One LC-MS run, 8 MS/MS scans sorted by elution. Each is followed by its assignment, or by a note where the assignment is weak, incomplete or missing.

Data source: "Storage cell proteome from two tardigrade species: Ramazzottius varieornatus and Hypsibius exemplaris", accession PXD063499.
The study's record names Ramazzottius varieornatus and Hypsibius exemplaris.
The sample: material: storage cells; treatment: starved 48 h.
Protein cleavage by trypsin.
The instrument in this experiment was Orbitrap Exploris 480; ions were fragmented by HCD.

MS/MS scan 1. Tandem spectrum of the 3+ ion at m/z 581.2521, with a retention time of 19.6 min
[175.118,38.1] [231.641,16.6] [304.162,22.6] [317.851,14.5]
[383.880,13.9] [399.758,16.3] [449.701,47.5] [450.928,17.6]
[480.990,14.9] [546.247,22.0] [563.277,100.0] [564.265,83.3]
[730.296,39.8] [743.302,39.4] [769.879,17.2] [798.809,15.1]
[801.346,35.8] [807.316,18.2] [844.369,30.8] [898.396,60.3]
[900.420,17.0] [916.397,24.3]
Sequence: KQDYGDHPAEEGE[-18.0106]ER
Match confidence: very weak, 30%
Also possible: KQDYGDHPAEE[-18.0106]GEER - very weak, 30%; KQDYGDHPAE[-18.0106]EGEER - very weak, 25%; KQDYGDHPAEEGEE[-18.0106]R - very weak, 5%
Peak annotations, assuming the first:
[175.118,38.1][y1] [231.641,16.6][n/a] [304.162,22.6][y2] [317.851,14.5][n/a]
[383.880,13.9][n/a] [399.758,16.3][n/a] [449.701,47.5][y8^2+] [450.928,17.6][n/a]
[480.990,14.9][n/a] [546.247,22.0][n/a] [563.277,100.0][n/a] [564.265,83.3][n/a]
[730.296,39.8][y6] [743.302,39.4][y13^2+] [769.879,17.2][n/a] [798.809,15.1][y14-NH3^2+]
[801.346,35.8][y7] [807.316,18.2][y14^2+] [844.369,30.8][b7] [898.396,60.3][y8]
[900.420,17.0][n/a] [916.397,24.3][n/a]

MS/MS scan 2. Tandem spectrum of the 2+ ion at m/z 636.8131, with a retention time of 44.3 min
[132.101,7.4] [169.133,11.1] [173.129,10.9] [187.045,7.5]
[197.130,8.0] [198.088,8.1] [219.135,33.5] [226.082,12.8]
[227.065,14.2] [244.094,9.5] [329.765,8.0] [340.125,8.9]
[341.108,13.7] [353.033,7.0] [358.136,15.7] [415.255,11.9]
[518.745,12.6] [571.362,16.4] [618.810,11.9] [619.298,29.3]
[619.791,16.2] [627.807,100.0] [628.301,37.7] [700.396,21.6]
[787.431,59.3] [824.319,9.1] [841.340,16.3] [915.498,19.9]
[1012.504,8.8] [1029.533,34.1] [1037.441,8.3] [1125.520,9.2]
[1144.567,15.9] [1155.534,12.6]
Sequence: QDNQSERPVSL
Match confidence: very strong, 99%
Intensity explained: 78%
Termini: one end was not made by the enzyme
Peak annotations:
[132.101,7.4][y1] [169.133,11.1][int PV-CO] [173.129,10.9][n/a] [187.045,7.5][n/a]
[197.130,8.0][int PV] [198.088,8.1][n/a] [219.135,33.5][y2] [226.082,12.8][b2-H2O]
[227.065,14.2][b2-NH3] [244.094,9.5][b2] [329.765,8.0][n/a] [340.125,8.9][b3-H2O]
[341.108,13.7][b3-NH3] [353.033,7.0][n/a] [358.136,15.7][b3] [415.255,11.9][y4]
[518.745,12.6][b9-H2O^2+] [571.362,16.4][y5] [618.810,11.9][n/a] [619.298,29.3][n/a]
[619.791,16.2][n/a] [627.807,100.0][parent-H2O^2+] [628.301,37.7][parent-NH3^2+] [700.396,21.6][y6]
[787.431,59.3][y7] [824.319,9.1][n/a] [841.340,16.3][b7-NH3] [915.498,19.9][y8]
[1012.504,8.8][y9-NH3] [1029.533,34.1][y9] [1037.441,8.3][n/a] [1125.520,9.2][n/a]
[1144.567,15.9][y10] [1155.534,12.6][n/a]

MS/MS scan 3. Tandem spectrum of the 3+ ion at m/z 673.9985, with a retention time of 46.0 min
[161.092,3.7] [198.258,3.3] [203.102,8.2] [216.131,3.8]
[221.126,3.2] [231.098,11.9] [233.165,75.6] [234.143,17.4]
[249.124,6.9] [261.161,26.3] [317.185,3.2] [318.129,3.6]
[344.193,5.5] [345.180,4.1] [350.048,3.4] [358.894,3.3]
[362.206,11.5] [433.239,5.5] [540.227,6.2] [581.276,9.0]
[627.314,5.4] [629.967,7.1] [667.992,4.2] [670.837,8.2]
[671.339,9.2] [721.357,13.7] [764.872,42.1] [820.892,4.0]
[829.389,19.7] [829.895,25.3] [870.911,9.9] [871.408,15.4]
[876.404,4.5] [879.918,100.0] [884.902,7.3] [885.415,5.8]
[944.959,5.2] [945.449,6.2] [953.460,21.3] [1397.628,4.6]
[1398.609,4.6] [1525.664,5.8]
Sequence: LFTESTSSSRFSQQAQSK at M+1
Match confidence: very strong, 99%
Intensity explained: 86%
Peak annotations:
[161.092,3.7][n/a] [198.258,3.3][n/a] [203.102,8.2][int TE-CO] [216.131,3.8][y2-H2O]
[221.126,3.2][int FT-CO] [231.098,11.9][int TE] [233.165,75.6][a2] [234.143,17.4][y2]
[249.124,6.9][int FT] [261.161,26.3][b2] [317.185,3.2][n/a] [318.129,3.6][int TES]
[344.193,5.5][b3-H2O] [345.180,4.1][y6^2+] [350.048,3.4][n/a] [358.894,3.3][n/a]
[362.206,11.5][b3] [433.239,5.5][y4] [540.227,6.2][n/a] [581.276,9.0][n/a]
[627.314,5.4][y11^2+] [629.967,7.1][n/a] [667.992,4.2][parent-NH3^3+] [670.837,8.2][y12^2+]
[671.339,9.2][y6-H2O] [721.357,13.7][y13^2+] [764.872,42.1][y14^2+] [820.892,4.0][b15-NH3^2+]
[829.389,19.7][b15^2+] [829.895,25.3][b15^2+ isotope] [870.911,9.9][y16-H2O^2+] [871.408,15.4][y16-NH3^2+]
[876.404,4.5][n/a] [879.918,100.0][y16^2+] [884.902,7.3][b16-NH3^2+] [885.415,5.8][n/a]
[944.959,5.2][n/a] [945.449,6.2][n/a] [953.460,21.3][y17^2+] [1397.628,4.6][n/a]
[1398.609,4.6][n/a] [1525.664,5.8][n/a]

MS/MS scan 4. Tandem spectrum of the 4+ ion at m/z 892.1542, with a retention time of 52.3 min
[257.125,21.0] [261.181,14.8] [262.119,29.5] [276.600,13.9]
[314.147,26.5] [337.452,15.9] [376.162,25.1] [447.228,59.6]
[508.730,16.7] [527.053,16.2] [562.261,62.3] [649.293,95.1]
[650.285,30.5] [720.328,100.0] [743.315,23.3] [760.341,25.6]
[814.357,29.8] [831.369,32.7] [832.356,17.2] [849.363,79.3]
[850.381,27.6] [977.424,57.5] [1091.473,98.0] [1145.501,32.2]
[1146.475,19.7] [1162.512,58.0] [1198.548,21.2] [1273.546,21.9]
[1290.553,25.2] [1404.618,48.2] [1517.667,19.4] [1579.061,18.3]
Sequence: FNNAAGNAAGAGQAQSGGVGSSSSINQANQEASN[+0.9840]GNTR
Match confidence: strong, 90%
Intensity explained: 84%
Peak annotations:
[257.125,21.0][int NAA] [261.181,14.8][n/a] [262.119,29.5][b2] [276.600,13.9][n/a]
[314.147,26.5][int NQA] [337.452,15.9][n/a] [376.162,25.1][b3] [447.228,59.6][y4]
[508.730,16.7][n/a] [527.053,16.2][n/a] [562.261,62.3][y5] [649.293,95.1][y6]
[650.285,30.5][n/a] [720.328,100.0][y7] [743.315,23.3][b8-NH3] [760.341,25.6][b8]
[814.357,29.8][b9-NH3] [831.369,32.7][b9] [832.356,17.2][y8-NH3] [849.363,79.3][y8]
[850.381,27.6][n/a] [977.424,57.5][y9] [1091.473,98.0][y10] [1145.501,32.2][y11-NH3]
[1146.475,19.7][n/a] [1162.512,58.0][y11] [1198.548,21.2][n/a] [1273.546,21.9][y12-NH3]
[1290.553,25.2][y12] [1404.618,48.2][y13] [1517.667,19.4][y14] [1579.061,18.3][n/a]

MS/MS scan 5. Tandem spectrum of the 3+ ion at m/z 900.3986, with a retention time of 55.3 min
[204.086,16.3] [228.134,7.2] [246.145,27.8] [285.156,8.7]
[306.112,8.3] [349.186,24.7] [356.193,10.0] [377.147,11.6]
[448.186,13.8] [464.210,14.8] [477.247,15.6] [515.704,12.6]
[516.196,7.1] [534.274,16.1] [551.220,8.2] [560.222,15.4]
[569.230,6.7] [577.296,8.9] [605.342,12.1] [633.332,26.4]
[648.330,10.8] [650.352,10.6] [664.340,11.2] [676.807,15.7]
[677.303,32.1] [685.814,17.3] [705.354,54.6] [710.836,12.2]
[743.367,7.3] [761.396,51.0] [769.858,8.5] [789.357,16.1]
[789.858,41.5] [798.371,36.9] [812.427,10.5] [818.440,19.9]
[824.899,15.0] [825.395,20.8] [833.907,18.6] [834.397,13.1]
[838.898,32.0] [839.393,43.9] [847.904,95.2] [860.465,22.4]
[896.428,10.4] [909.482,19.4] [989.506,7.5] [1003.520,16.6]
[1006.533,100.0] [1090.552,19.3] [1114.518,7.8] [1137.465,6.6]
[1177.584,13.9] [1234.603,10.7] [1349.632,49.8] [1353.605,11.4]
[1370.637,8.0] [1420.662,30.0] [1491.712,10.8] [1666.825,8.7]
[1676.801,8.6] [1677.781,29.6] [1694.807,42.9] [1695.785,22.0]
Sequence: ASM[+15.9949]AAGDSGNTSAAAAN[+0.9840]GSSGQIGALDSSR
Match confidence: very strong, 99%
Intensity explained: 27%
Peak annotations:
[204.086,16.3][n/a] [228.134,7.2][n/a] [246.145,27.8][n/a] [285.156,8.7][int AAAA]
[306.112,8.3][b3] [349.186,24.7][y3] [356.193,10.0][int GQIG] [377.147,11.6][b4]
[448.186,13.8][b5] [464.210,14.8][y4] [477.247,15.6][n/a] [515.704,12.6][n/a]
[516.196,7.1][n/a] [534.274,16.1][n/a] [551.220,8.2][n/a] [560.222,15.4][n/a]
[569.230,6.7][n/a] [577.296,8.9][y5] [605.342,12.1][n/a] [633.332,26.4][n/a]
[648.330,10.8][y6] [650.352,10.6][n/a] [664.340,11.2][n/a] [676.807,15.7][n/a]
[677.303,32.1][n/a] [685.814,17.3][n/a] [705.354,54.6][y7] [710.836,12.2][y15^2+]
[743.367,7.3][n/a] [761.396,51.0][n/a] [769.858,8.5][n/a] [789.357,16.1][n/a]
[789.858,41.5][n/a] [798.371,36.9][n/a] [812.427,10.5][n/a] [818.440,19.9][y8]
[824.899,15.0][n/a] [825.395,20.8][n/a] [833.907,18.6][n/a] [834.397,13.1][n/a]
[838.898,32.0][n/a] [839.393,43.9][n/a] [847.904,95.2][n/a] [860.465,22.4][n/a]
[896.428,10.4][n/a] [909.482,19.4][n/a] [989.506,7.5][n/a] [1003.520,16.6][y10]
[1006.533,100.0][n/a] [1090.552,19.3][y11] [1114.518,7.8][n/a] [1137.465,6.6][b13]
[1177.584,13.9][y12] [1234.603,10.7][y13] [1349.632,49.8][y14] [1353.605,11.4][n/a]
[1370.637,8.0][n/a] [1420.662,30.0][y15] [1491.712,10.8][y16] [1666.825,8.7][n/a]
[1676.801,8.6][n/a] [1677.781,29.6][n/a] [1694.807,42.9][n/a] [1695.785,22.0][n/a]

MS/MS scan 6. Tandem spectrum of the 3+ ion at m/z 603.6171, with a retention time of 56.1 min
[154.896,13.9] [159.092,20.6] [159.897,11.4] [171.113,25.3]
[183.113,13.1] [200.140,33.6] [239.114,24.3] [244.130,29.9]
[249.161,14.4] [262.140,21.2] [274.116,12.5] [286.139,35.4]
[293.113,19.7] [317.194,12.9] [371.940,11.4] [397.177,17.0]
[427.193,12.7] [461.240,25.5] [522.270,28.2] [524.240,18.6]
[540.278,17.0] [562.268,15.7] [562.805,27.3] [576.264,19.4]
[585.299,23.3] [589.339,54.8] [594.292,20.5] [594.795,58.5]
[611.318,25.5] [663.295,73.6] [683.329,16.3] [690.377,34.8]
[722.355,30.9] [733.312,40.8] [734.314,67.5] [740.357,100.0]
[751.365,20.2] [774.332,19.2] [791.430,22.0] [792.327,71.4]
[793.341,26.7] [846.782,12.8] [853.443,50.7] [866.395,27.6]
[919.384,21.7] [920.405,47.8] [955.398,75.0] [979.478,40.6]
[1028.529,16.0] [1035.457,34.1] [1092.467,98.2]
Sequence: THTSIAEIYESDAQDK at M+1
Match confidence: very strong, 99%
Intensity explained: 34%
Peak annotations:
[154.896,13.9][n/a] [159.092,20.6][n/a] [159.897,11.4][n/a] [171.113,25.3][n/a]
[183.113,13.1][n/a] [200.140,33.6][n/a] [239.114,24.3][b2] [244.130,29.9][y2-H2O]
[249.161,14.4][n/a] [262.140,21.2][y2] [274.116,12.5][n/a] [286.139,35.4][n/a]
[293.113,19.7][n/a] [317.194,12.9][n/a] [371.940,11.4][n/a] [397.177,17.0][n/a]
[427.193,12.7][b4] [461.240,25.5][y4] [522.270,28.2][b5-H2O] [524.240,18.6][n/a]
[540.278,17.0][b5] [562.268,15.7][n/a] [562.805,27.3][n/a] [576.264,19.4][y5]
[585.299,23.3][n/a] [589.339,54.8][n/a] [594.292,20.5][n/a] [594.795,58.5][n/a]
[611.318,25.5][b6] [663.295,73.6][y6] [683.329,16.3][n/a] [690.377,34.8][n/a]
[722.355,30.9][b7-H2O] [733.312,40.8][n/a] [734.314,67.5][n/a] [740.357,100.0][b7]
[751.365,20.2][n/a] [774.332,19.2][y7-H2O] [791.430,22.0][n/a] [792.327,71.4][n/a]
[793.341,26.7][n/a] [846.782,12.8][n/a] [853.443,50.7][b8] [866.395,27.6][n/a]
[919.384,21.7][n/a] [920.405,47.8][n/a] [955.398,75.0][y8] [979.478,40.6][n/a]
[1028.529,16.0][n/a] [1035.457,34.1][n/a] [1092.467,98.2][n/a]

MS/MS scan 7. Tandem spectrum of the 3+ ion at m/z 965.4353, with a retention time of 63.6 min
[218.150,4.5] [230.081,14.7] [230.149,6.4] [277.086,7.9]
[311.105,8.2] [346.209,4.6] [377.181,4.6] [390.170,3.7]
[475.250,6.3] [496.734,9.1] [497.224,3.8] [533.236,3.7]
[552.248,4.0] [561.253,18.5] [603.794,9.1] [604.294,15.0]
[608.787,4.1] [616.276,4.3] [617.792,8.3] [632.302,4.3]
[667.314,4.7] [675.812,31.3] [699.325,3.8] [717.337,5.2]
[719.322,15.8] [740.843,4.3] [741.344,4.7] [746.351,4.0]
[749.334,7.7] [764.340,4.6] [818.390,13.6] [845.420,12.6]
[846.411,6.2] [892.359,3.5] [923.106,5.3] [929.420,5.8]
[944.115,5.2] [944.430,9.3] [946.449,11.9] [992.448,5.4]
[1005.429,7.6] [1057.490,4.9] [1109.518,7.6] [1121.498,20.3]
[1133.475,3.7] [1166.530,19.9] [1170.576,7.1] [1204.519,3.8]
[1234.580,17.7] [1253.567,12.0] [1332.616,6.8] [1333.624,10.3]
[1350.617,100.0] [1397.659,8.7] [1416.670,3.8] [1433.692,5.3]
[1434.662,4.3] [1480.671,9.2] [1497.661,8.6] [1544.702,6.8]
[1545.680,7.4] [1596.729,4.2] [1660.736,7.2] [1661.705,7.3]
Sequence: KTPSNM[+31.9898]AVMEIYM[+15.9949]PSGYQVDEEQAK
Match confidence: weak, 55%
Also possible: KTPSNMAVM[+31.9898]EIYM[+15.9949]PSGYQVDEEQAK - very weak, 35%
Peak annotations, assuming the first:
[218.150,4.5][y2] [230.081,14.7][n/a] [230.149,6.4][b2] [277.086,7.9][n/a]
[311.105,8.2][int YM[+15.9949]] [346.209,4.6][y3] [377.181,4.6][n/a] [390.170,3.7][n/a]
[475.250,6.3][y4] [496.734,9.1][b9^2+] [497.224,3.8][n/a] [533.236,3.7][int PSGYQ]
[552.248,4.0][b10-H2O^2+] [561.253,18.5][b10^2+] [603.794,9.1][n/a] [604.294,15.0][y5]
[608.787,4.1][b11-H2O^2+] [616.276,4.3][n/a] [617.792,8.3][b11^2+] [632.302,4.3][int PSGYQV]
[667.314,4.7][n/a] [675.812,31.3][y12^2+] [699.325,3.8][b12^2+] [717.337,5.2][n/a]
[719.322,15.8][y6] [740.843,4.3][n/a] [741.344,4.7][n/a] [746.351,4.0][n/a]
[749.334,7.7][y13^2+] [764.340,4.6][b13-NH3^2+] [818.390,13.6][y7] [845.420,12.6][n/a]
[846.411,6.2][n/a] [892.359,3.5][n/a] [923.106,5.3][n/a] [929.420,5.8][y8-NH3]
[944.115,5.2][n/a] [944.430,9.3][n/a] [946.449,11.9][y8] [992.448,5.4][b9]
[1005.429,7.6][n/a] [1057.490,4.9][n/a] [1109.518,7.6][y9] [1121.498,20.3][b10]
[1133.475,3.7][n/a] [1166.530,19.9][y10] [1170.576,7.1][n/a] [1204.519,3.8][n/a]
[1234.580,17.7][b11] [1253.567,12.0][y11] [1332.616,6.8][y12-H2O] [1333.624,10.3][y12-H2O isotope]
[1350.617,100.0][y12] [1397.659,8.7][b12] [1416.670,3.8][n/a] [1433.692,5.3][n/a]
[1434.662,4.3][n/a] [1480.671,9.2][n/a] [1497.661,8.6][y13] [1544.702,6.8][b13]
[1545.680,7.4][n/a] [1596.729,4.2][y14-CH4SO] [1660.736,7.2][y14] [1661.705,7.3][n/a]

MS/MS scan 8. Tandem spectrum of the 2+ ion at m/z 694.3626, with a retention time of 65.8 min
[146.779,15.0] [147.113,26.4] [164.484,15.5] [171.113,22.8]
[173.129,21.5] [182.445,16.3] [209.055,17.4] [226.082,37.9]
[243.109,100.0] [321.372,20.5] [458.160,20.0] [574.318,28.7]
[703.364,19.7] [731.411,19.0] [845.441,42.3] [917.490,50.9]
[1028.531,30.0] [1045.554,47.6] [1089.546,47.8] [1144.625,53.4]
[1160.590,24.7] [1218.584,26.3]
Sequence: NQVQTLEGQLEK at M+1
Match confidence: strong, 90%
Intensity explained: 56%
Peak annotations:
[146.779,15.0][n/a] [147.113,26.4][y1] [164.484,15.5][n/a] [171.113,22.8][n/a]
[173.129,21.5][n/a] [182.445,16.3][n/a] [209.055,17.4][n/a] [226.082,37.9][b2-NH3]
[243.109,100.0][b2] [321.372,20.5][n/a] [458.160,20.0][n/a] [574.318,28.7][y5]
[703.364,19.7][y6] [731.411,19.0][n/a] [845.441,42.3][n/a] [917.490,50.9][y8]
[1028.531,30.0][y9-NH3] [1045.554,47.6][y9] [1089.546,47.8][n/a] [1144.625,53.4][y10]
[1160.590,24.7][n/a] [1218.584,26.3][n/a]